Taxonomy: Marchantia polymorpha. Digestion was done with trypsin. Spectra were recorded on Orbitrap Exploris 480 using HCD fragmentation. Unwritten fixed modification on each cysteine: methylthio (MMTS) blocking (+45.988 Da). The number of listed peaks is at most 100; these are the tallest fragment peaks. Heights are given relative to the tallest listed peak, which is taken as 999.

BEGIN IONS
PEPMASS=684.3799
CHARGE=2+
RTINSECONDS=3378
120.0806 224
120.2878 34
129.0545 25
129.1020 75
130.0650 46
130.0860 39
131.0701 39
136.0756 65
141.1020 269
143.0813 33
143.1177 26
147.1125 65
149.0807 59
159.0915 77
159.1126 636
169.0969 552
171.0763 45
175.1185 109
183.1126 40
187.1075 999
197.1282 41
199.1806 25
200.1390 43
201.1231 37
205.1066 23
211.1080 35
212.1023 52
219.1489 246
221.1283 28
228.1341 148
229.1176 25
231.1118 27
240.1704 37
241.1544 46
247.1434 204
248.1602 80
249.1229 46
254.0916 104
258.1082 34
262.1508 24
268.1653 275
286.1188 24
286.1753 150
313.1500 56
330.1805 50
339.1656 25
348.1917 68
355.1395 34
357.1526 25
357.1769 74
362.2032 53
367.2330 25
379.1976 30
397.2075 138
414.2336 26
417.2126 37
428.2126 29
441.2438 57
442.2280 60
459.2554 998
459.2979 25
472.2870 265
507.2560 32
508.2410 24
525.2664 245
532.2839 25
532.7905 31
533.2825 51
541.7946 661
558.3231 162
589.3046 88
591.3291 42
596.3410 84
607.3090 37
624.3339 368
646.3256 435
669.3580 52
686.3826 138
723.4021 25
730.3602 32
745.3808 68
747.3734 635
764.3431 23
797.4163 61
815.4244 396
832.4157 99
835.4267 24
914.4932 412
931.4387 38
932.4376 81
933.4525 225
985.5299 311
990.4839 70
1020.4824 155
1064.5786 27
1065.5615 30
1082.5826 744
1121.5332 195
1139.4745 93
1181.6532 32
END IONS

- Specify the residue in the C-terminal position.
  Lysine, i.e. K.

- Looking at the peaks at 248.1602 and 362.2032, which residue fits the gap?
  Spacing 114.0430 -> asparagine (N), residue mass 114.0429.

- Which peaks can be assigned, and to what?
  y1 +K = 147.1125, y2 +T = 248.1602, y3 +N = 362.2032, y4 +P = 459.2554, y5 +V = 558.3231, y6 +Q = 686.3826, y7 +E = 815.4244, y8 +V = 914.4932, y9 +A = 985.5299, y10 +P = 1082.5826, y10(2+) = 541.7946, y11 +V = 1181.6532, y11(2+) = 591.3291, b2 +SV = 187.1075, b3 +V = 286.1753, y1-H2O = 129.1020, y1-NH3 = 130.0860, y4-H2O = 441.2438, y4-NH3 = 442.2280, y6-NH3 = 669.3580, y7-H2O = 797.4163, y10-H2O = 1064.5786, y10-NH3 = 1065.5615, y10-H2O(2+) = 532.7905, y10-NH3(2+) = 533.2825, b2-H2O = 169.0969, b3-H2O = 268.1653, a2 = 159.1126, internal-VP = 197.1282, internal-QV-CO = 200.1390, internal-VE-CO = 201.1231, internal-VE-H2O = 211.1080, internal-PN = 212.1023, internal-QV = 228.1341, internal-VE = 229.1176, internal-EQ = 258.1082, internal-PNT = 313.1500, internal-VEQ-H2O = 339.1656, internal-VEQ = 357.1769, internal-VVPA = 367.2330, internal-PAVE = 397.2075, internal-AVEQ = 428.2126, internal-PAVEQ = 525.2664, internal-PAVEQV = 624.3339

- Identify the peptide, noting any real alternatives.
  SVVPAVEQVPNTK, secure, 99%

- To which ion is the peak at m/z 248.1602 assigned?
  At m/z 248.1602 the ion is y2, which denotes the last 2 residues (TK), charge 1+.

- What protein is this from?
  Uncharacterized protein (AXG93_2167s1190, A0A176W438), residues 109 to 121.

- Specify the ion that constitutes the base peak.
  At m/z 187.1075: b2, corresponding to the first 2 residues (SV), charge 1+.